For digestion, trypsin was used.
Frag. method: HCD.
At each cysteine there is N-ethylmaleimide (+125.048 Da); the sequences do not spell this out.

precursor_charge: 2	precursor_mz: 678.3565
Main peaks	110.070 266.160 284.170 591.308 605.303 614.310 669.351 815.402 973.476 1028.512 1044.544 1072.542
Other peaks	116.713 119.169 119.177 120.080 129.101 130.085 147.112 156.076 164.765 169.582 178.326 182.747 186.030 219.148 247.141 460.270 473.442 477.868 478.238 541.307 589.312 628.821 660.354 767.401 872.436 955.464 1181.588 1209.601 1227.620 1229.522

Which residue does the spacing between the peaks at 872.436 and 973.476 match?
For a gap of 101.040, the match is threonine (T), with residue mass 101.048.

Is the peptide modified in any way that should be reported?
Negative.

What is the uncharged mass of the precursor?
1354.698 Da, obtained as 2 × (m/z − 1.00728).

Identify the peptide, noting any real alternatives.
  VFGREPEGTVHK (confidence 0.99)

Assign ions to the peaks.
110.07 -> Imm-H, 120.08 -> Imm-F, 129.10 -> y1-H2O+, 130.09 -> y1-NH3+, 147.11 -> y1+, 219.15 -> a2+, 247.14 -> b2+, 266.16 -> y2-H2O+, 284.17 -> y2+, 460.27 -> b4+, 478.24 -> b9-H2O++, 541.31 -> y5+, 589.31 -> b5+, 605.30 -> b11++, 628.82 -> y11++, 669.35 -> precursor-H2O++, 767.40 -> y7+, 815.40 -> b7+, 872.44 -> b8+, 955.46 -> b9-H2O+, 973.48 -> b9+, 1044.54 -> a10+, 1072.54 -> b10+, 1209.60 -> b11+